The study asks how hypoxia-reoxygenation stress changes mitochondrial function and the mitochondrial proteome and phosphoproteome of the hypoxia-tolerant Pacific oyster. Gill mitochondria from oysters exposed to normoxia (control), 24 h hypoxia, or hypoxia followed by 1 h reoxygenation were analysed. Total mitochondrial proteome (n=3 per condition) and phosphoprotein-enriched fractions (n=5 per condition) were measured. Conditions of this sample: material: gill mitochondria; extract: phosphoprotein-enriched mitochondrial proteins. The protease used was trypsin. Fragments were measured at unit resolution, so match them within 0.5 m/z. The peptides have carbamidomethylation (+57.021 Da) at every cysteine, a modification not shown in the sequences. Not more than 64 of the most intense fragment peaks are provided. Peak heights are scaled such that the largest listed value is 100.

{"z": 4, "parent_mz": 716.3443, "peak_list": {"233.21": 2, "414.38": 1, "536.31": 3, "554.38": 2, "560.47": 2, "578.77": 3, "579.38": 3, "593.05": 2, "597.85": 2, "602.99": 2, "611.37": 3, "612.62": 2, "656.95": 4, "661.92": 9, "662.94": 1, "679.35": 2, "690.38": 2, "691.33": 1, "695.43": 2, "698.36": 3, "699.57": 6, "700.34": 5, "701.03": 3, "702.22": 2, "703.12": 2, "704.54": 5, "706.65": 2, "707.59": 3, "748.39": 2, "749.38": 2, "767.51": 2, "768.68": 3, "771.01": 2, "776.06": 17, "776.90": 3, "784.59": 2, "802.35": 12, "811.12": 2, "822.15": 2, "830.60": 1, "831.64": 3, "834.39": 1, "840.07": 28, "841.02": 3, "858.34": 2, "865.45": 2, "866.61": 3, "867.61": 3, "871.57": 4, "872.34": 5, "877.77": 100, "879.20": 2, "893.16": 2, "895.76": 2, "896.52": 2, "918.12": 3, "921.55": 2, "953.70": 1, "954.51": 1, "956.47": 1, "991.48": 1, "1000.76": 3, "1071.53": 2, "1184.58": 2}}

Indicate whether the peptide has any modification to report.
Modifications to report: none.

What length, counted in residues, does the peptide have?
23 residues long.

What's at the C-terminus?
That is arginine (R).

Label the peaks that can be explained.
611.37 = y9 2+, 661.92 = y10 2+, 776.06 = y12 2+, 802.35 = y19 3+, 877.77 = y21 3+, 536.31 = b9 2+, 656.95 = b11 2+, 771.01 = b13 2+, 840.07 = y13 2+ or y20 3+

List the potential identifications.
TMLITHMQDLQEVTQEVHYENFR, near certain